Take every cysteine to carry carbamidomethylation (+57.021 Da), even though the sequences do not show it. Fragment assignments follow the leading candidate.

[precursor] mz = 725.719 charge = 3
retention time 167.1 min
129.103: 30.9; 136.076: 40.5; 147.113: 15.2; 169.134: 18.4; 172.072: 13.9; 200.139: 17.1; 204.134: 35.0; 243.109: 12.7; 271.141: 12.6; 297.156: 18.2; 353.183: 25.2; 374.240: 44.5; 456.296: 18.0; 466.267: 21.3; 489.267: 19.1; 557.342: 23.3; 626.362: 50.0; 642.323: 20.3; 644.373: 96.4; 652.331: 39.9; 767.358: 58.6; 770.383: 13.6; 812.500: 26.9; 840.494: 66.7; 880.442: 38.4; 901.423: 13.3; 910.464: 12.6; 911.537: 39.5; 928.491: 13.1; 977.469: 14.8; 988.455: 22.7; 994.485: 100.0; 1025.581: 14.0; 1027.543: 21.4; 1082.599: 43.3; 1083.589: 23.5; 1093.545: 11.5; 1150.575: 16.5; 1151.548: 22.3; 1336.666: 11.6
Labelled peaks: y1 +K at 147.113, y2 +G at 204.134, y4 +GL at 374.240, y5 +D at 489.267, y6 +Y at 652.331, y7 +D at 767.358, y8 +L at 880.442, y9 +N at 994.485, y10 +V at 1093.545, y11 +G at 1150.575, b4 at 456.296, b5 +T at 557.342, b6 +S at 644.373, b8 +PV at 840.494, b9 +A at 911.537, b10 +N at 1025.581, b11 +G at 1082.599, y1-H2O at 129.103, b6-H2O at 626.362, a8 at 812.500, int. NG at 172.072, int. ANG at 243.109, int. NGV at 271.141, imm. Y at 136.076
Best candidate: RSVLTSPVANGVNLDYDGLGK
Confidence: 99%
Chemical formula: C94H155N27O32
Calculated monoisotopic mass: 2174.1331 Da
Explained intensity: 75%
Bonds covered: 15 of 20
Neutral mass: 2174.135 Da
Residues the ladder does not order: R1-L4, P7-V8, G18-L19

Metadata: Taxon: Homo sapiens. Sample conditions: strain: HEK293T; material: cells; method: Q Exactive, data-dependent MS/MS. Digested with trypsin. Fragmentation | HCD.